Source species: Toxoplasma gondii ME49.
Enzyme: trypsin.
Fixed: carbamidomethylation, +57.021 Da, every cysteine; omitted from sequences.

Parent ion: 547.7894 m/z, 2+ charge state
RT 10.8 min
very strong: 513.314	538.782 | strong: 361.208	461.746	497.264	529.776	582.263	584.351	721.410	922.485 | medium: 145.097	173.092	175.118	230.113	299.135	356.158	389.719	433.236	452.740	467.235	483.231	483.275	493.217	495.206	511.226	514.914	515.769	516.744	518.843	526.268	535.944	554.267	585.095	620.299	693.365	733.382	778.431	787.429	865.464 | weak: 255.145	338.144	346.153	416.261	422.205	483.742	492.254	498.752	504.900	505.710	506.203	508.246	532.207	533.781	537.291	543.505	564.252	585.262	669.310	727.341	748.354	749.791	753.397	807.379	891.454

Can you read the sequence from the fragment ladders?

Precursor m/z = 547.7894, charge = 2+, neutral mass = 1093.564 Da.

y-ion ladder, read starting at the C-terminus, from H2O plus a proton (19.018):
y1 175.118: +156.100 = R
y3 416.261: +241.143 = a mass that would fit L/I + Q
y4 513.314: +97.053 = P
y5 584.351: +71.037 = A
y6 721.410: +137.059 = H
y7 778.431: +57.021 = G
y8 865.464: +87.033 = S
y9 922.485: +57.021 = G
MH+ exceeds the last y ion by 172.09, corresponding to a mass that would fit A + T

b ladder from the N-terminus, baseline proton = 1.007:
b2 173.092: +172.085 = a mass that would fit A + T
b3 230.113: +57.021 = G
b(n) 511.226: +281.113 = a stretch of undetermined residues
b(n) 582.263: +71.037 = A
b(n) 807.379: +225.116 = a mass that would fit P + Q
Step from the last b ion to MH+ less water: 269.18 = a mass that would fit L/I + R

Joining the ladders at b 807.379 and y 416.261: 128.06 = Q
Joining the ladders at b 807.379 and y 175.118: 113.08 = L/I

Putting the steps together: {172.085}GSGHAPQLR. This is not a full sequence. L is written for L/I.

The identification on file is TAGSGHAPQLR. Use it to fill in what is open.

- TA: calculated 172.085, observed 172.085
Its calculated mass is 1093.563 Da, and the precursor gives 1093.564.

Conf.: very high, 99%
Interpreted peaks:
y4: 513.314
p-18^2+: 538.782
y9^2+: 461.746
y5: 584.351
y9: 922.485
b7: 582.263
y10^2+: 497.264
y6: 721.410
y6^2+: 361.208
b6: 511.226
b2: 173.092
y1: 175.118
y7: 778.431
a2: 145.097
y8: 865.464
y8^2+: 433.236
y7^2+: 389.719
a6: 483.231
y9-18^2+: 452.740
a7: 554.267
b6-18: 493.217
b4-18: 299.135
b5-18: 356.158
b3: 230.113
b7-18: 564.252
y3: 416.261
b9: 807.379